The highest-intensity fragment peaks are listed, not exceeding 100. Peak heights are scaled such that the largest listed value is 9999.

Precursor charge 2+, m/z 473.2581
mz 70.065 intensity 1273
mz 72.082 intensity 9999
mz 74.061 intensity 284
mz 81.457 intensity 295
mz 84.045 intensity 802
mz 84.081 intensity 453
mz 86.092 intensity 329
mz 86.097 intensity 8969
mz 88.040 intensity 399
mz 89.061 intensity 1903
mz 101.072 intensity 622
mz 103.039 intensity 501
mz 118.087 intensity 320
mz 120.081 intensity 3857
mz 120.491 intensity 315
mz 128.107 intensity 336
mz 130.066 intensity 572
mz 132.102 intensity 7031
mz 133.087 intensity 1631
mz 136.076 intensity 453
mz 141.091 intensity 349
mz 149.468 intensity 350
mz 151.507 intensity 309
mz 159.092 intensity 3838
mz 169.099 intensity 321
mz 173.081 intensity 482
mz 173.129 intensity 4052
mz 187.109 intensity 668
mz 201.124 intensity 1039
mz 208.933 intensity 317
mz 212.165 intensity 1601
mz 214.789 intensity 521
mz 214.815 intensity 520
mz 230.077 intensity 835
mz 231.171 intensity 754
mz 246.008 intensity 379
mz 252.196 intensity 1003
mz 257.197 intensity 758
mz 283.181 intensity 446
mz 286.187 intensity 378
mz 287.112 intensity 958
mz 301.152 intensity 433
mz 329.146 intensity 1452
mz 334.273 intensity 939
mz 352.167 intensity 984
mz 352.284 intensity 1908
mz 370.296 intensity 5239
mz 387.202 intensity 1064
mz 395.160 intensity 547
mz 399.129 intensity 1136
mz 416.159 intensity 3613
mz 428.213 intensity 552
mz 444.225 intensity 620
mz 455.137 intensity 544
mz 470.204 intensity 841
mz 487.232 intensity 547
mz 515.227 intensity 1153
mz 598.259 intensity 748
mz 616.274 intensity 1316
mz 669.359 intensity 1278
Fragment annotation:
imm. V: 72.082
imm. L/I: 86.097
imm. D: 88.040
y1: 132.102
imm. W: 159.092
a2: 173.129
b2: 201.124
GGD internal: 230.077
y2: 231.171
GGDV internal: 329.146
b3: 387.202
WGGD internal: 416.159
b4: 444.225
b6-18: 598.259
b6: 616.274
Top hit: SLWGGDVVL
Confidence in the match: secure, 99%
Chemical formula: C44H68N10O13 | Matched intensity: 54% | Bonds covered: 6 of 8 | From protein: Intermembrane lipid transfer protein VPS13B (VPS13B, Q7Z7G8) | Protein positions: 29-37 | Organism: Homo sapiens | Observed mass: 944.502 Da | Order taken from the database: S1-L2, G5-D6

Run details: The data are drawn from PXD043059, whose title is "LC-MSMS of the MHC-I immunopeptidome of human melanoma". Taxonomy: Homo sapiens. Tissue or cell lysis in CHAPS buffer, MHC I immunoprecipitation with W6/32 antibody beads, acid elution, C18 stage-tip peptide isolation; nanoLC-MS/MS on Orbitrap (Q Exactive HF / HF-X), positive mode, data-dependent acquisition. Recorded for this sample: extract: MHC class I immunoprecipitated peptides. Note that the peptides were measured with no protease digestion.